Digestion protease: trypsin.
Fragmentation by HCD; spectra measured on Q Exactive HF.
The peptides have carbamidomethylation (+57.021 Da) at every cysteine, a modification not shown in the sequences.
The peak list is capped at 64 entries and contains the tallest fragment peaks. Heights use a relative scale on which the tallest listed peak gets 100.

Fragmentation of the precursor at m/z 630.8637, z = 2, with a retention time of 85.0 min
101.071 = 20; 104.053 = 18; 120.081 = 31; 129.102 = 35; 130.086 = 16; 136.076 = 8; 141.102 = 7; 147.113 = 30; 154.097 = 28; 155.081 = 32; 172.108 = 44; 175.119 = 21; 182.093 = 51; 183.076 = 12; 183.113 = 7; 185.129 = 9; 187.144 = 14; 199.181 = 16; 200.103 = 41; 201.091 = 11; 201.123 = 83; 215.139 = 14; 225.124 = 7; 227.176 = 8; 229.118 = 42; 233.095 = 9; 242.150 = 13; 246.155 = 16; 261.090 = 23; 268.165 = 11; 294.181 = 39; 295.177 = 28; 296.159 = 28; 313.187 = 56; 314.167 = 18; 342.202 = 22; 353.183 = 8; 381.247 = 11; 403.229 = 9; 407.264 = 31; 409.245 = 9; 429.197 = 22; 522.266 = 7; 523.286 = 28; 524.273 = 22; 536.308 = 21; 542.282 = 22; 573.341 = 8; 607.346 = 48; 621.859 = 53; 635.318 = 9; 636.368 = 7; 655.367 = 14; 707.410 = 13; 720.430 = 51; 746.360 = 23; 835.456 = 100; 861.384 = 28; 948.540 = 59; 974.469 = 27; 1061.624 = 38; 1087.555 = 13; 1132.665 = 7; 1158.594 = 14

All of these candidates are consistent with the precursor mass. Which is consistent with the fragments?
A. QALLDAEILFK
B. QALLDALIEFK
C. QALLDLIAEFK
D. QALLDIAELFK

Chosen: D (QALLDIAELFK). In terms of matched b and y ions, the counts are 10 for A, 10 for B, 10 for C and 12 for D.

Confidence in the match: 99%
What each peak is: 835.456 = y7+, 201.123 = internal-LD-CO, 948.540 = y8+, 313.187 = b3+, 621.859 = precursor-H2O++, 720.430 = y6+, 182.093 = b2-H2O+, 607.346 = y5+, 172.108 = a2+, 229.118 = internal-LD, 200.103 = b2+, 294.181 = y2+, 1061.624 = y9+, 129.102 = y1-H2O+, 120.081 = F immonium, 407.264 = y3+, 147.113 = y1+, 295.177 = b3-H2O+, 296.159 = b3-NH3+, 523.286 = b5-H2O+, 342.202 = internal-LLD, 429.197 = internal-DIAE, 524.273 = b5-NH3+, 536.308 = y4+, 101.071 = a1+, 130.086 = y1-NH3+, 199.181 = internal-LL-CO, 707.410 = b7-H2O+, 183.076 = b2-NH3+, 409.245 = b4-NH3+, 185.129 = internal-AL, 227.176 = internal-LL, 1132.665 = y10+, 636.368 = b6-H2O+